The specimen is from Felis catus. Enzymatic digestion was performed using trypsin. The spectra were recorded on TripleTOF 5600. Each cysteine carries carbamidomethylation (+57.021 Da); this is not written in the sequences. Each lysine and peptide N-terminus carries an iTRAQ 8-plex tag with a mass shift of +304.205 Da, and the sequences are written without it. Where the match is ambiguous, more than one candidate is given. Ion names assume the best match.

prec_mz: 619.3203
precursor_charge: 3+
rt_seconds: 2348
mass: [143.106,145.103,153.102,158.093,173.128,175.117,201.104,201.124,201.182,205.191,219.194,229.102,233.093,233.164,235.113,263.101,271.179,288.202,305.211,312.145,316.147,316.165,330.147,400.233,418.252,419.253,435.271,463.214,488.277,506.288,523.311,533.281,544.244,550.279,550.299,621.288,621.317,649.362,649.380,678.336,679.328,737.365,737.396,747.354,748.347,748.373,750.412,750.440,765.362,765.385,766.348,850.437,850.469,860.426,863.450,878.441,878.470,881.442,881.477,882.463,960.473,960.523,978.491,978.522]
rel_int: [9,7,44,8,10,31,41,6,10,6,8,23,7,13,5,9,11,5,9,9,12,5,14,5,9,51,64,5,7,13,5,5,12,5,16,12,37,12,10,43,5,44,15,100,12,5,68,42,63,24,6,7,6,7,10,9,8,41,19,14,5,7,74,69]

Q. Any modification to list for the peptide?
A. No, none to report.

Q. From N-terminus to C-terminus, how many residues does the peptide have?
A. 14 amino acid residues.

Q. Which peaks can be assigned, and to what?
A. 175.117 = y1+, 288.202 = y2+, 435.271 = y3+, 550.299 = y4+, 649.362 = y5+, 750.412 = y6+, 881.442 = y7+, 978.522 = y8+, 419.253 = b1+, 506.288 = b2+, 621.317 = b3+, 678.336 = b4+, 765.362 = b5+, 878.441 = b6+, 158.093 = y1-NH3+, 271.179 = y2-NH3+, 418.252 = y3-NH3+, 533.281 = y4-NH3+, 863.450 = y7-H2O+, 488.277 = b2-H2O+, 747.354 = b5-H2O+, 748.347 = b5-NH3+, 860.426 = b6-H2O+, 173.128 = int SI-CO, 201.104 = int PM-CO, 201.124 = int SI, 229.102 = int PM, 233.093 = int MT, 263.101 = int DF, 316.147 = int TVD, 330.147 = int PMT, 463.214 = int TVDF, 544.244 = int PMTVD, 305.211 = whole tag

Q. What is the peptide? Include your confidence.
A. NSDGSIPMTVDFIR (confident)

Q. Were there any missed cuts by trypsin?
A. No missed sites.

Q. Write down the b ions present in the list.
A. b1, b2, b3, b4, b5 and b6.